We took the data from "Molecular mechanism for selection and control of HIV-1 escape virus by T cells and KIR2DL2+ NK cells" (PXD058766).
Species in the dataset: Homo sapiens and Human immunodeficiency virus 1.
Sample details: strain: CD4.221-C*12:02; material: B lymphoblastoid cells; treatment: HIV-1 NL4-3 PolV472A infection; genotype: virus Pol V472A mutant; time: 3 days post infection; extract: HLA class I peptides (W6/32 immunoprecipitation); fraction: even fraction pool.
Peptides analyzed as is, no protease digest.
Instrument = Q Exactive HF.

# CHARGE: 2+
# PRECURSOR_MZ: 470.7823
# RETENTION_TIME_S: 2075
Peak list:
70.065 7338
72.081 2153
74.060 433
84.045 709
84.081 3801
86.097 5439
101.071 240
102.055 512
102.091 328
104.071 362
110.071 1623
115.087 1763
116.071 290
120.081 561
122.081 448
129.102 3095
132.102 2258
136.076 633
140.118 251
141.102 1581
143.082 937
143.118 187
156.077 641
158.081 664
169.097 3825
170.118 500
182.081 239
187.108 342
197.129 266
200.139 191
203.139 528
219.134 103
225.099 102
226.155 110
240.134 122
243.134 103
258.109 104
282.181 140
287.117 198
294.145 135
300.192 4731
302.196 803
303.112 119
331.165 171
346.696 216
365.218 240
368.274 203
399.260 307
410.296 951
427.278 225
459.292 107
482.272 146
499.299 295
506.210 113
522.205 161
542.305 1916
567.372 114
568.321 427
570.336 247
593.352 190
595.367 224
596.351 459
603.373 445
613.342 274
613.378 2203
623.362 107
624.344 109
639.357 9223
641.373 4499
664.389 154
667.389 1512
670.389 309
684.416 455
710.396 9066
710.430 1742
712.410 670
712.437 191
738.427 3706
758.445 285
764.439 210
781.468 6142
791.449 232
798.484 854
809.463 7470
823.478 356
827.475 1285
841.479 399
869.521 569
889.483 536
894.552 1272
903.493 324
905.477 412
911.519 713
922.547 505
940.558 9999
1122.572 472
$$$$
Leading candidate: AAKRDVPAL
Confidence: secure, 99%
Mods: none
Formula: C41H73N13O12
Theoretical neutral mass: 939.5502 Da
Precursor error: -0.1 ppm
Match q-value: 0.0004
Protein: Vacuolar protein sorting-associated protein 52 homolog (VPS52, Q8N1B4)
Location: 457-465
Species: Homo sapiens
Observed mass: 939.550 Da
Peak assignments: 940.558 p; 809.463 b8; 70.065 immonium P; 781.468 a8; 86.097 immonium L/I; 300.192 y3; 641.373 b6; 169.097 int PA; 84.081 immonium K-NH3; 738.427 b7; 132.102 y1; 613.378 a6; 72.081 immonium V; 542.305 b5; 115.087 a2; 710.430 a7; 141.102 int PA-CO; 143.082 b2; 798.484 y7; 869.521 y8; 203.139 y2; 670.389 y6; 399.260 y4; 499.299 int KRDV; 197.129 int VP; 791.449 b8-H2O; 427.278 b4; 200.139 int AK; 282.181 y3-H2O; 624.344 b6-NH3; 623.362 b6-H2O